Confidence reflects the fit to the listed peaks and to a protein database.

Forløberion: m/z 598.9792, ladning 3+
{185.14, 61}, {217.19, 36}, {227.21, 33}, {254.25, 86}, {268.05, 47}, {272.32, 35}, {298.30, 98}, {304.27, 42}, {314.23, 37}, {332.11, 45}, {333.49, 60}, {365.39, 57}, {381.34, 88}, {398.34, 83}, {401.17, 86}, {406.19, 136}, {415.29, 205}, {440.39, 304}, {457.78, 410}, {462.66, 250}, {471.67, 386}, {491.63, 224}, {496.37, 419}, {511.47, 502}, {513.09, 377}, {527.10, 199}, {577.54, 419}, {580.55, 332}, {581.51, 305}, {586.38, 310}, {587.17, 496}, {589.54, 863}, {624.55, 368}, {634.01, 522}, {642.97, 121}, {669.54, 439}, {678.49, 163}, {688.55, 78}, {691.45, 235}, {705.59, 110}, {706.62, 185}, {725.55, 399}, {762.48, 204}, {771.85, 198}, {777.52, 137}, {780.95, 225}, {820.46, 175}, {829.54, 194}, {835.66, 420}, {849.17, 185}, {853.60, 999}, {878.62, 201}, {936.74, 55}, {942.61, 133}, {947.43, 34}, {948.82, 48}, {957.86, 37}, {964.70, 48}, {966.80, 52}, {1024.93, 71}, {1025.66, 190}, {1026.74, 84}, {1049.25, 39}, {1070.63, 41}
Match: AYGAHNNTLGATLAGEVK(+8) - 0.99
PTMs: a heavy SILAC label on K18 | Molecular formula: C71[13C]6H123N21[15N]2O26 | Calculated monoisotopic mass: 1793.9152 Da | Precursor mass error: +0.3 ppm | Intensity explained: 48% | Backbone bonds with an ion: 8 of 17 | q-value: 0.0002 | Protein's organism: Staphylococcus aureus | Neutral mass: 1793.916 Da | Residues whose order the peaks leave open: A1-Y2, G3-T8, G10-A11, G15-E16, V17-K18
Peak labels: 254.25 y2, 440.39 y4, 511.47 y5, 624.55 y6, 725.55 y7, 853.60 y9, 966.80 y10, 780.95 y16++, 829.54 b8, 415.29 b8++, 942.61 b9, 471.67 b9++, 1070.63 b11, 586.38 b12++, 642.97 b13++, 678.49 b14++, 217.19 b2-H2O, 527.10 b11-H2O++, 577.54 b12-H2O++, 634.01 b13-H2O++, 669.54 b14-H2O++, 762.48 b16-H2O++, 771.85 b16++ or y16-H2O++

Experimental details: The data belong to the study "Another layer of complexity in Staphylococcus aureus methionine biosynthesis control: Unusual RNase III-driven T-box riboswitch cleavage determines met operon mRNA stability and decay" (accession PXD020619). The biological material was derived from Staphylococcus aureus subsp. aureus str. Newman. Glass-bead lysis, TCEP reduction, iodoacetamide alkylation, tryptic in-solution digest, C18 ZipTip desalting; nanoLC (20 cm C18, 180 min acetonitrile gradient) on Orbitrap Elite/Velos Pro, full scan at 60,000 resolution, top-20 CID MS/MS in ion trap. The sample: strain: Newman; material: cells; medium: chemically defined medium without methionine; treatment: methionine addition after methionine deprivation; dose: 10 mM methionine. Digest: trypsin. Expect fragment mass errors of up to 0.5 m/z.